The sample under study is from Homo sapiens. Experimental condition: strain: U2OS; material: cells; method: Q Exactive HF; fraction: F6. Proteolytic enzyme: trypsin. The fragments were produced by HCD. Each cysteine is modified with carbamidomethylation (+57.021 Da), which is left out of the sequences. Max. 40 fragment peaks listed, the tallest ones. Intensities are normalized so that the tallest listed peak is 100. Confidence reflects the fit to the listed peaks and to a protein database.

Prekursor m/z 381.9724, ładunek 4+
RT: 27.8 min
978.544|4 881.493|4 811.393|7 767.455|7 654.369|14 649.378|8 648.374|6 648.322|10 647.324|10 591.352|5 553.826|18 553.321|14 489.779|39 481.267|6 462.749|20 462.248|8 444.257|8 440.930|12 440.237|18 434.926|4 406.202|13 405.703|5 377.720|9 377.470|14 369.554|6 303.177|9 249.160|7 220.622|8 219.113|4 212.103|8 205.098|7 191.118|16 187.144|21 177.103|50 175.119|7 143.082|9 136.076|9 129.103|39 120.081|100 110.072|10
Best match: GFTLKPNLTIHQR
Reliability: 99%
Alternatives: n/a
Modified residues: none
Theoretical neutral mass: 1523.8572 Da
Precursor error: +2.1 ppm
Matched intensity: 64%
Cleavages seen: 10 of 12
Protein match: Zinc finger protein 337 (ZNF337, Q9Y3M9)
Position in protein: 524-536
Observed mass: 1523.860 Da
Residues whose order the peaks leave open: G1-F2, T3-L4
Fragment assignments:
* 120.081 = immonium F
* 177.103 = a_2
* 489.779 = y_8²⁺
* 553.826 = y_9²⁺
* 440.237 = y_3
* 377.470 = precursor-H2O⁴⁺
* 553.321 = y_4
* 654.369 = y_5
* 440.930 = y_11³⁺
* 110.072 = immonium H
* 377.720 = precursor-NH3⁴⁺
* 303.177 = y_2
* 212.103 = int PN
* 220.622 = y_3²⁺
* 767.455 = y_6
* 205.098 = b_2
* 175.119 = y_1
* 369.554 = y_9³⁺
* 481.267 = y_8-NH3²⁺
* 978.544 = y_8
* 881.493 = y_7